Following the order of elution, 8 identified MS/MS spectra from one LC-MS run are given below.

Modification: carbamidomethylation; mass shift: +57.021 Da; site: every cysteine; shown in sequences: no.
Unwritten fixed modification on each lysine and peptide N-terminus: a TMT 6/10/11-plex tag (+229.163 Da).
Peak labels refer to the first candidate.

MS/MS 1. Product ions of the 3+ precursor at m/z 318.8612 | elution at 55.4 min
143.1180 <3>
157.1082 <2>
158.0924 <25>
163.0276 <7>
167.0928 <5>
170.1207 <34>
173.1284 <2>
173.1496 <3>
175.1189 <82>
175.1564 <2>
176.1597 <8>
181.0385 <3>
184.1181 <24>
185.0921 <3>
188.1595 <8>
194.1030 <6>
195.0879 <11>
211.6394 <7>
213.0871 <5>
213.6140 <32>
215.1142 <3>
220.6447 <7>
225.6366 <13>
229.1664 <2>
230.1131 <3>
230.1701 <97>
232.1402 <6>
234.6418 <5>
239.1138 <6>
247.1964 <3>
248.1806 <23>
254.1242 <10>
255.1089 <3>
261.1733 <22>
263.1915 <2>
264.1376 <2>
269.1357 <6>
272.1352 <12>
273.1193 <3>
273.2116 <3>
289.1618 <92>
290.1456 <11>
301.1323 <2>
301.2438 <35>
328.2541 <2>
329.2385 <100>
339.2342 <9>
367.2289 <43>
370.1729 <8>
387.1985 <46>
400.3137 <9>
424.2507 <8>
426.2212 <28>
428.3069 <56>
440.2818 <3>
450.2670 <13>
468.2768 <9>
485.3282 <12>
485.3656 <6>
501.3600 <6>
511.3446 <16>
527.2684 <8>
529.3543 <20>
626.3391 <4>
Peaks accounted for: 175.1189 [y1 +R]; 232.1402 [y2 +G]; 289.1618 [y3 +G]; 426.2212 [y4 +H]; 213.6140 [y4^2]; 527.2684 [y5 +T]; 264.1376 [y5^2]; 626.3391 [y6 +V]; 329.2385 [b1 +V]; 428.3069 [b2 +V]; 529.3543 [b3 +T]; 157.1082 [y1-H2O]; 158.0924 [y1-NH3]; 215.1142 [y2-NH3]; 272.1352 [y3-NH3]; 511.3446 [b3-H2O]; 301.2438 [a1]; 400.3137 [a2]; 501.3600 [a3]; 167.0928 [HG-CO internal]; 195.0879 [HG internal]; 239.1138 [TH internal]; 230.1701 [cleaved tag]
Peptide call: VVTHGGR
Estimated probability: 99%
Alternatives: none
PTMs: only the fixed ones; Monoisotopic mass: 953.5610 Da; Precursor mass error: +0.9 ppm

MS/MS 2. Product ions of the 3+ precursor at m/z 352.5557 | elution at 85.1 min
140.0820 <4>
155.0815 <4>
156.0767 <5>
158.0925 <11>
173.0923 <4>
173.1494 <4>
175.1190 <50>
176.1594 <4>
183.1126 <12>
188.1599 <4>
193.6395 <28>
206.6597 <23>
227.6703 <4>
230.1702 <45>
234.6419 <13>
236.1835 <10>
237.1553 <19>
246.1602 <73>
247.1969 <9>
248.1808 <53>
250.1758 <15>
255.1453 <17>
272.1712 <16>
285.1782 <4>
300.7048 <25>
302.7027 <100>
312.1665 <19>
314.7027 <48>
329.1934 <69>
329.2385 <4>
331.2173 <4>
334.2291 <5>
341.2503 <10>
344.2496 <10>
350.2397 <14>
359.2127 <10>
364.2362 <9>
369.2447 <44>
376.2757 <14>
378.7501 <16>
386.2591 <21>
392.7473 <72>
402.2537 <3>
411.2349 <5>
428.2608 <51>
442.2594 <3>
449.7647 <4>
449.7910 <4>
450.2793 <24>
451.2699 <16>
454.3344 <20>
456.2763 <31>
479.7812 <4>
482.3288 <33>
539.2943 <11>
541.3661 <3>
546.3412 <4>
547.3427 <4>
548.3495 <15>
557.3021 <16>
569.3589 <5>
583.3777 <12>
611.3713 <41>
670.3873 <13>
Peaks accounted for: 175.1190 [y1 +R]; 272.1712 [y2 +P]; 329.1934 [y3 +G]; 557.3021 [y5 +LD]; 670.3873 [y6 +L]; 193.6395 [b1^2 +R]; 364.2362 [b4^2 +LLD]; 392.7473 [b5^2 +G]; 158.0925 [y1-NH3]; 255.1453 [y2-NH3]; 312.1665 [y3-NH3]; 539.2943 [y5-H2O]; 482.3288 [b2-NH3]; 230.1702 [cleaved tag]
Peptide call: RLLDGPR
Estimated probability: 95%
Alternatives: none
PTMs: only the fixed ones; Monoisotopic mass: 1054.6450 Da; Precursor mass error: +0.2 ppm

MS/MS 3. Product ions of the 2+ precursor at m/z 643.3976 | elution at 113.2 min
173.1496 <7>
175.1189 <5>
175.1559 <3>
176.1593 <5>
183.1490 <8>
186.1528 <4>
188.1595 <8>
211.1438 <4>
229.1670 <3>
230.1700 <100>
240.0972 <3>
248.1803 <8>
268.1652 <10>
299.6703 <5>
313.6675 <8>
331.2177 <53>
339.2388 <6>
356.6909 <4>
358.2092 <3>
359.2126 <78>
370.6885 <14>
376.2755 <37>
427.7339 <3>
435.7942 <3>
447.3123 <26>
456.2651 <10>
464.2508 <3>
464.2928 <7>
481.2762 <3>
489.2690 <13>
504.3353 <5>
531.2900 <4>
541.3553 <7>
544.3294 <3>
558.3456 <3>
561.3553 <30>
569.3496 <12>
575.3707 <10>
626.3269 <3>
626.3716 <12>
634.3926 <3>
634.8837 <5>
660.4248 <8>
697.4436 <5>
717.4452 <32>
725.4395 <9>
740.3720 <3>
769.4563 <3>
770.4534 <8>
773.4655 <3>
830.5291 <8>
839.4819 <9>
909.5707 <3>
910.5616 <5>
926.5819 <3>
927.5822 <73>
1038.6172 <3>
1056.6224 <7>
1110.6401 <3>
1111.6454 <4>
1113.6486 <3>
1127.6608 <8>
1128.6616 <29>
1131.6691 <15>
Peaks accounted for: 376.2755 [y1 +K]; 447.3123 [y2 +A]; 561.3553 [y3 +N]; 660.4248 [y4 +V]; 717.4452 [y5 +G]; 830.5291 [y6 +L]; 927.5822 [y7 +P]; 464.2928 [y7^2]; 359.2126 [b1 +E]; 456.2651 [b2 +P]; 569.3496 [b3 +L]; 626.3716 [b4 +G]; 725.4395 [b5 +V]; 839.4819 [b6 +N]; 544.3294 [y3-NH3]; 910.5616 [y7-NH3]; 331.2177 [a1]; 541.3553 [a3]; 697.4436 [a5]; 634.3926 [p-H2O^2]; 634.8837 [p-NH3^2]; 183.1490 [PL-CO internal]; 211.1438 [PL internal]; 268.1652 [PLG internal]; 481.2762 [PLGVN internal]; 230.1700 [cleaved tag]
Peptide call: EPLGVNAK
Estimated probability: 99%
Alternatives: none
PTMs: only the fixed ones; Monoisotopic mass: 1284.7807 Da; Precursor mass error: -0.1 ppm

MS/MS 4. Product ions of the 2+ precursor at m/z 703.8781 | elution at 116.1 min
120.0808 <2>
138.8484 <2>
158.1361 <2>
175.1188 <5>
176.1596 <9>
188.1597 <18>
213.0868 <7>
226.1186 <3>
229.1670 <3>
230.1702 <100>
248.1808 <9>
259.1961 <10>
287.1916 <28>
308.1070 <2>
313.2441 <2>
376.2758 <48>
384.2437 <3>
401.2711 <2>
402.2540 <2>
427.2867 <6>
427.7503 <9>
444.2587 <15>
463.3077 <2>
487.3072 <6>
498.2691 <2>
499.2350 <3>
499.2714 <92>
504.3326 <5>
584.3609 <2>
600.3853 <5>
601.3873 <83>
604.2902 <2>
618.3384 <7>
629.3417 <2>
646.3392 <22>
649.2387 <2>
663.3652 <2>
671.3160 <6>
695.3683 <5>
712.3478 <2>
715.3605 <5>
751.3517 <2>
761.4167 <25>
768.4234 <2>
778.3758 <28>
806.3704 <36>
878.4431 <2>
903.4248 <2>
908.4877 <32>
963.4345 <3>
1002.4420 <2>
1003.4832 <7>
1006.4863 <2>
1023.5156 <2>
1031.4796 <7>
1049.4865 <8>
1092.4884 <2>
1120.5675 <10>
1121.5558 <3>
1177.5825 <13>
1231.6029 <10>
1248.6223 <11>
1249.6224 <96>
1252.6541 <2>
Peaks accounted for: 376.2758 [y1 +K]; 504.3326 [y2 +Q]; 601.3873 [y3 +P]; 761.4167 [y4 +C]; 908.4877 [y5 +F]; 1023.5156 [y6 +D]; 1120.5675 [y7 +P]; 287.1916 [b1 +G]; 384.2437 [b2 +P]; 499.2714 [b3 +D]; 646.3392 [b4 +F]; 806.3704 [b5 +C]; 903.4248 [b6 +P]; 1031.4796 [b7 +Q]; 487.3072 [y2-NH3]; 584.3609 [y3-NH3]; 1006.4863 [y6-NH3]; 259.1961 [a1]; 778.3758 [a5]; 1003.4832 [a7]; 695.3683 [p-NH3^2]; 213.0868 [PD internal]; 226.1186 [PQ internal]; 308.1070 [FC internal]; 120.0808 [imm. F]; 230.1702 [cleaved tag]
Peptide call: GPDFCPQK
Estimated probability: 99%
Alternatives: none
PTMs: only the fixed ones; Monoisotopic mass: 1405.7430 Da; Precursor mass error: -0.9 ppm

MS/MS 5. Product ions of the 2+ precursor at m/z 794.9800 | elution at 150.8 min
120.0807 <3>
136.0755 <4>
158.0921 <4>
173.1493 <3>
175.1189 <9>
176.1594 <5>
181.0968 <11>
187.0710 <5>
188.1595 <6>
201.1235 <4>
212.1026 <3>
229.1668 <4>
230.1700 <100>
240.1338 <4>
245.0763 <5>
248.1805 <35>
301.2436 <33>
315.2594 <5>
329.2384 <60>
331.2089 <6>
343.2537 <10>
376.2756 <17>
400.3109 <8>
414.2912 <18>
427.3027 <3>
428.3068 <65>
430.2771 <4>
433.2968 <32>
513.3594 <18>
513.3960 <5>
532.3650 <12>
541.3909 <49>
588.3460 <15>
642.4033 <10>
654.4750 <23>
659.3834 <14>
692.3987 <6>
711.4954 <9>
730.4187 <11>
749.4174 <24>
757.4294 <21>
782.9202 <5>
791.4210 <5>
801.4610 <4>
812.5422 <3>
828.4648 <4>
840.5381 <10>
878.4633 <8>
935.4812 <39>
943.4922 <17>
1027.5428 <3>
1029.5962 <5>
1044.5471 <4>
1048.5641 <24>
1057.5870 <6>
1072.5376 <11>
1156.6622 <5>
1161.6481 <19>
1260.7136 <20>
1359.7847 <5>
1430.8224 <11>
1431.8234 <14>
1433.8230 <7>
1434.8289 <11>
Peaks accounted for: 376.2756 [y1 +K]; 433.2968 [y2 +G]; 532.3650 [y3 +V]; 692.3987 [y4 +C]; 749.4174 [y5 +G]; 878.4633 [y6 +E]; 935.4812 [y7 +G]; 1048.5641 [y8 +L]; 1161.6481 [y9 +L]; 1260.7136 [y10 +V]; 329.2384 [b1 +V]; 428.3068 [b2 +V]; 541.3909 [b3 +L]; 654.4750 [b4 +L]; 711.4954 [b5 +G]; 840.5381 [b6 +E]; 1057.5870 [b8 +GC]; 1156.6622 [b9 +V]; 301.2436 [a1]; 400.3109 [a2]; 513.3960 [a3]; 812.5422 [a6]; 1029.5962 [a8]; 187.0710 [GE internal]; 230.1700 [cleaved tag]
Peptide call: VVLLGEGCVGK
Estimated probability: 99%
Alternatives: none
PTMs: only the fixed ones; Monoisotopic mass: 1587.9424 Da; Precursor mass error: +1.9 ppm

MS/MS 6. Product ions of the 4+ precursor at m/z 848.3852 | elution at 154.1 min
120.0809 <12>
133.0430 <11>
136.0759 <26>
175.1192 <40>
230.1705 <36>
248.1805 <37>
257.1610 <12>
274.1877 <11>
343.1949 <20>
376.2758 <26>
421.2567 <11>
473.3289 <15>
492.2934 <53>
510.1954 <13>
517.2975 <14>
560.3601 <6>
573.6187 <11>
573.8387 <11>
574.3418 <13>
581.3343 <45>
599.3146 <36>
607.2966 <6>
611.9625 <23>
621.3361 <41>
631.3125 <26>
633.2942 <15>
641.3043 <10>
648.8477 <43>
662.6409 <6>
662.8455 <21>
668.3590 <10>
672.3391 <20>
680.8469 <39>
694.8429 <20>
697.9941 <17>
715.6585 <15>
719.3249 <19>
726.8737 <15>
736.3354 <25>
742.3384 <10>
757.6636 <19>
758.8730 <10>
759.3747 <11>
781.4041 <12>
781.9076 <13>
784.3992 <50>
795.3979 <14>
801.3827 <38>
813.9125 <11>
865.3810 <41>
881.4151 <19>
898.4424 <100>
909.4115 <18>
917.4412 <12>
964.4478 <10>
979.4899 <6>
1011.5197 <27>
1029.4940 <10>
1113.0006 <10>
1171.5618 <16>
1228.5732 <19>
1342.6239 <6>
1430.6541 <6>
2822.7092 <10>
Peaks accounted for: 175.1192 [y1 +R]; 274.1877 [y2 +V]; 421.2567 [y3 +F]; 492.2934 [y4 +A]; 621.3361 [y5 +E]; 784.3992 [y6 +Y]; 898.4424 [y7 +N]; 1011.5197 [y8 +I]; 1171.5618 [y9 +C]; 1228.5732 [y10 +G]; 1342.6239 [y11 +N]; 607.2966 [b3 +M[Oxidation]TE]; 736.3354 [b4 +E]; 865.3810 [b5 +E]; 964.4478 [b6 +V]; 257.1610 [y2-NH3]; 881.4151 [y7-NH3]; 672.3391 [b4-CH4SO]; 801.3827 [b5-CH4SO]; 1029.4940 [b7-CH4SO]; 120.0809 [imm. F]; 133.0430 [imm. C(cam)]; 136.0759 [imm. Y]; 230.1705 [cleaved tag]
Peptide call: M[Oxidation]TEEEVEM[Oxidation]LVAGHEDSNGCINYEAFVR
Estimated probability: 99%
Alternatives: none
PTMs: oxidation on M1 and oxidation on M8; Monoisotopic mass: 3389.5053 Da; Precursor mass error: +1.9 ppm

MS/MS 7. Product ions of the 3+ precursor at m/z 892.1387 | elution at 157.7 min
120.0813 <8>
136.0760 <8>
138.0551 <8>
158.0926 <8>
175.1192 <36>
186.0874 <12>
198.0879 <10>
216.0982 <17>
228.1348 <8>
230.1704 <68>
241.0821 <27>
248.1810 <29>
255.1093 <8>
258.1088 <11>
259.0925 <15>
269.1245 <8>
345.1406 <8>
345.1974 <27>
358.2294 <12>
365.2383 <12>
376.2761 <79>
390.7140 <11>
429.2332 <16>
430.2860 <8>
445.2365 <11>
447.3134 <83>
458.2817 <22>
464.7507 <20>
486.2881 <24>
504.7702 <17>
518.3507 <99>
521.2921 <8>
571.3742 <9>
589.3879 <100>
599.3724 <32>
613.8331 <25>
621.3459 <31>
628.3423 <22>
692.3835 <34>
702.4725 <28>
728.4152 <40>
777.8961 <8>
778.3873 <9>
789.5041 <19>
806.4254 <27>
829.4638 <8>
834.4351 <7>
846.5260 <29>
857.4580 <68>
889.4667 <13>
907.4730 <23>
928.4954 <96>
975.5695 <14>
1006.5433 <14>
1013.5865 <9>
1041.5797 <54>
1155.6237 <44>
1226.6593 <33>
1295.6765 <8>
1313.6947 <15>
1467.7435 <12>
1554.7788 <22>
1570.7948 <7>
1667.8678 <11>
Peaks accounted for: 376.2761 [y1 +K]; 447.3134 [y2 +A]; 518.3507 [y3 +A]; 589.3879 [y4 +A]; 702.4725 [y5 +L]; 789.5041 [y6 +S]; 846.5260 [y7 +G]; 975.5695 [y8 +E]; 358.2294 [b1 +Q]; 486.2881 [b2 +Q]; 599.3724 [b3 +L]; 728.4152 [b4 +E]; 857.4580 [b5 +E]; 928.4954 [b6 +A]; 1041.5797 [b7 +L]; 1155.6237 [b8 +N]; 1226.6593 [b9 +A]; 1313.6947 [b10 +S]; 1570.7948 [b12 +QE]; 430.2860 [y2-NH3]; 1295.6765 [b10-H2O]; 571.3742 [a3]; 829.4638 [a5]; 1013.5865 [a7]; 158.0926 [NA-CO internal]; 186.0874 [NA internal]; 198.0879 [SQ-H2O internal]; 216.0982 [SQ internal]; 228.1348 [LN internal]; 241.0821 [EE-H2O internal]; 258.1088 [QE internal]; 259.0925 [EE internal]; 345.1406 [SQE internal]; 230.1704 [cleaved tag]
Peptide call: QQLEEALNASQEEEGSLAAAK
Estimated probability: 99%
Alternatives: none
PTMs: only the fixed ones; Monoisotopic mass: 2673.3863 Da; Precursor mass error: +3.0 ppm

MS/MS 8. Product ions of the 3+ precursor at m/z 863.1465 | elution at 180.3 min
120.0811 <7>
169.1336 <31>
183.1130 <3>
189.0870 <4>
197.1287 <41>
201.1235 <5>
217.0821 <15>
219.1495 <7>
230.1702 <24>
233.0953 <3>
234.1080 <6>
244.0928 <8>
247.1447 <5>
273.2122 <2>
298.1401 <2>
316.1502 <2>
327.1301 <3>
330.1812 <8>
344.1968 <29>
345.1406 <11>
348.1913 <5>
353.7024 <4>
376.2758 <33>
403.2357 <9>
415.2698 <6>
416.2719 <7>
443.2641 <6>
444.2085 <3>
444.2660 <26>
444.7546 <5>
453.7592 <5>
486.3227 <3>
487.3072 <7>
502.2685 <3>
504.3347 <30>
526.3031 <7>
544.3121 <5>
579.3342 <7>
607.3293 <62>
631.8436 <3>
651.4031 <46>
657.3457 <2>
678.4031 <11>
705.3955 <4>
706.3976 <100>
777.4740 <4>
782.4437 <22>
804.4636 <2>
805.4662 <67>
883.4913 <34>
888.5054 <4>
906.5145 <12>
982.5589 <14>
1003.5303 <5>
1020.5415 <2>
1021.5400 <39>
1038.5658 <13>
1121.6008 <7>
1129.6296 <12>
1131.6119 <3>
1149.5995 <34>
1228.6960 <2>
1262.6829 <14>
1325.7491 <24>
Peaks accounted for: 376.2758 [y1 +K]; 504.3347 [y2 +Q]; 651.4031 [y3 +F]; 782.4437 [y4 +M]; 883.4913 [y5 +T]; 982.5589 [y6 +V]; 1129.6296 [y7 +F]; 1228.6960 [y8 +V]; 1325.7491 [y9 +P]; 444.2660 [b2 +DV]; 607.3293 [b3 +Y]; 706.3976 [b4 +V]; 805.4662 [b5 +V]; 906.5145 [b6 +T]; 1021.5400 [b7 +D]; 1149.5995 [b8 +Q]; 1262.6829 [b9 +I]; 486.3227 [y2-H2O]; 487.3072 [y2-NH3]; 888.5054 [b6-H2O]; 1003.5303 [b7-H2O]; 416.2719 [a2]; 579.3342 [a3]; 678.4031 [a4]; 777.4740 [a5]; 1121.6008 [a8]; 169.1336 [PV-CO internal]; 183.1130 [VT-H2O internal]; 189.0870 [TD-CO internal]; 197.1287 [PV internal]; 201.1235 [VT internal]; 217.0821 [TD internal]; 219.1495 [VF-CO internal]; 233.0953 [TM internal]; 244.0928 [DQ internal]; 247.1447 [VF internal]; 298.1401 [VTD-H2O internal]; 316.1502 [VTD internal]; 327.1301 [TDQ-H2O internal]; 330.1812 [FVT-H2O internal]; 344.1968 [PVF internal]; 345.1406 [TDQ internal]; 348.1913 [FVT internal]; 443.2641 [PVFV internal]; 444.2085 [VTDQ internal]; 544.3121 [PVFVT internal]; 120.0811 [imm. F]; 230.1702 [cleaved tag]
Peptide call: DVYVVTDQIPVFVTMFQK
Estimated probability: 99%
Alternatives: none
PTMs: only the fixed ones; Monoisotopic mass: 2586.4173 Da; Precursor mass error: +0.1 ppm

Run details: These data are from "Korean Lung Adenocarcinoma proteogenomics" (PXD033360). The origin of the sample is Homo sapiens. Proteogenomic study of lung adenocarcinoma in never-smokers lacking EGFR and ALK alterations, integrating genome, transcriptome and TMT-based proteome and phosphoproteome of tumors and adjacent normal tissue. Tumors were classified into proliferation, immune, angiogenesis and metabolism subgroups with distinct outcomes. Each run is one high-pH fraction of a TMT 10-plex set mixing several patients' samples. Sample details: material: lung tissue; clinical group: never-smoker lung adenocarcinoma without EGFR or ALK alteration; extract: tryptic peptides, high-pH reversed-phase fraction, global proteome; fraction: 19. Protease used: trypsin. Note that the data were acquired on Q Exactive with HCD fragmentation.